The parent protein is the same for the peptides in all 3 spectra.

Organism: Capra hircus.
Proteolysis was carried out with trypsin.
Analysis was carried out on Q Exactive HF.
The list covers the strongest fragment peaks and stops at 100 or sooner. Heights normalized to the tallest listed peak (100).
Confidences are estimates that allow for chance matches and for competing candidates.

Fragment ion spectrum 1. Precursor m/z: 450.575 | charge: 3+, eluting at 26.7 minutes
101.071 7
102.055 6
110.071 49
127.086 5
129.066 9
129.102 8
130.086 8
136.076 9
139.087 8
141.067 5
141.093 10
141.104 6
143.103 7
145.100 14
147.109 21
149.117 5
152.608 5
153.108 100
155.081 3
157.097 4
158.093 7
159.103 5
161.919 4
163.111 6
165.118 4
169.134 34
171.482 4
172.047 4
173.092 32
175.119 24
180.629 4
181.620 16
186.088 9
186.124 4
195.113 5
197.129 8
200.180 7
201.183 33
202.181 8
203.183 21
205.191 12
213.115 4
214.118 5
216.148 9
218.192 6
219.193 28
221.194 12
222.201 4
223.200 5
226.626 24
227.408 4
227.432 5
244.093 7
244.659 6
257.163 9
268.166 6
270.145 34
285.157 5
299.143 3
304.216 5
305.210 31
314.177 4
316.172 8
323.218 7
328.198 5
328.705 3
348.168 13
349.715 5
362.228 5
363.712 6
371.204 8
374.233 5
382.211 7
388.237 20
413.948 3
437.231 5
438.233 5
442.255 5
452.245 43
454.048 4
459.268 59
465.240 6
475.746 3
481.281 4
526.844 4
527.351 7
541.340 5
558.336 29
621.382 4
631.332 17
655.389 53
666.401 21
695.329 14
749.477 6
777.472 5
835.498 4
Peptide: (itraq8)-M(ox)AGDPVANVR
Assignment confidence: 0.99
Fragment assignments: 459.268 = y4; 655.389 = y6; 452.245 = b1; 558.336 = y5; 175.119 = y1; 631.332 = b4-CH4SO; 695.329 = b4; 257.163 = y2-NH3; 371.204 = y3-NH3; 382.211 = int PVAN; 158.093 = y1-NH3; 244.093 = int AGD; 268.166 = int PVA; 285.157 = int VAN; 328.198 = y6 2+

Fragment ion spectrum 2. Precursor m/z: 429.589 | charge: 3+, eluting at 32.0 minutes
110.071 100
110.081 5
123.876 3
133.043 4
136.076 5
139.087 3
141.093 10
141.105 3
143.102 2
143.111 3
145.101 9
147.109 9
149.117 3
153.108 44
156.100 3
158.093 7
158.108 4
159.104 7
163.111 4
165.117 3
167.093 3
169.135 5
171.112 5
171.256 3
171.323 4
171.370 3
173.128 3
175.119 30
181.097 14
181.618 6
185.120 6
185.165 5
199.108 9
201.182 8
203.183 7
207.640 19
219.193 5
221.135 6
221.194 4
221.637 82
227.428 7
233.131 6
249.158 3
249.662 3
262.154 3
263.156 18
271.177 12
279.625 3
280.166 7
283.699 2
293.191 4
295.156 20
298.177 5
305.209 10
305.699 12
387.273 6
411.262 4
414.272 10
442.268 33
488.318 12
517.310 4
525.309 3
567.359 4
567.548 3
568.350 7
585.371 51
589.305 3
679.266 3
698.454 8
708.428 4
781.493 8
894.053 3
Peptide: (itraq8)-HM(ox)LPTVLR
Assignment confidence: 0.99
Fragment assignments: 110.071 = imm H; 221.637 = b1 2+; 585.371 = y5; 442.268 = b1; 175.119 = y1; 295.156 = b2 2+; 181.097 = int PT-H2O; 488.318 = y4; 271.177 = y2-NH3; 414.272 = a1; 199.108 = int PT; 781.493 = y7-CH4SO; 698.454 = y6; 568.350 = y5-NH3; 280.166 = int PTV-H2O; 158.093 = y1-NH3; 387.273 = y3; 171.112 = int PT-CO; 298.177 = int PTV; 411.262 = int LPTV; 293.191 = y5 2+; 567.359 = y5-H2O; 525.309 = b2-CH4SO; 589.305 = b2

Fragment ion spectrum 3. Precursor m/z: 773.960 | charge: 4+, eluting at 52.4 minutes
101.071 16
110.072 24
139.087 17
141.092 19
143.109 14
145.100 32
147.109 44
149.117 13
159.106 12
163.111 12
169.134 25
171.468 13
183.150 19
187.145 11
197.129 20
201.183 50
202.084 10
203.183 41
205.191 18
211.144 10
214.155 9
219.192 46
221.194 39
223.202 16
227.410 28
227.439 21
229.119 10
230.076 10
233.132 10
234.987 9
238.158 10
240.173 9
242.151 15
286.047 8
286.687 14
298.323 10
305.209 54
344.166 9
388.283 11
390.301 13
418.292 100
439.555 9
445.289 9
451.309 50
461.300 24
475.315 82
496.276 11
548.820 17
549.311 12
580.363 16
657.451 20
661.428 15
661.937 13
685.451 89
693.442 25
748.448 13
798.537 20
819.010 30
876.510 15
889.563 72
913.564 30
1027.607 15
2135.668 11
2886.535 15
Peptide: (itraq8)-IGPILDNSTLQSEVK(itraq8)PVLEK(itraq8)
Assignment confidence: 0.99
Fragment assignments: 418.292 = b1; 685.451 = b4; 475.315 = b2; 889.563 = y5; 451.309 = y1; 819.010 = y9 2+; 913.564 = b6; 693.442 = y3; 798.537 = b5; 580.363 = y2; 101.071 = imm Q; 1027.607 = b7; 661.428 = y6 2+; 748.448 = int SEVK(itraq8); 390.301 = a1; 445.289 = y5 2+

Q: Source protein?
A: Protein phosphatase 2 scaffold subunit Aalpha (PPP2R1A, A0A8C2R6Y7).

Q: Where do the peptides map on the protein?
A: HMLPTVLR (520-527), MAGDPVANVR (528-537), IGPILDNSTLQSEVKPVLEK (547-566).

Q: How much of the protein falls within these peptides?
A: Out of 614 residues, 38; that is 6%.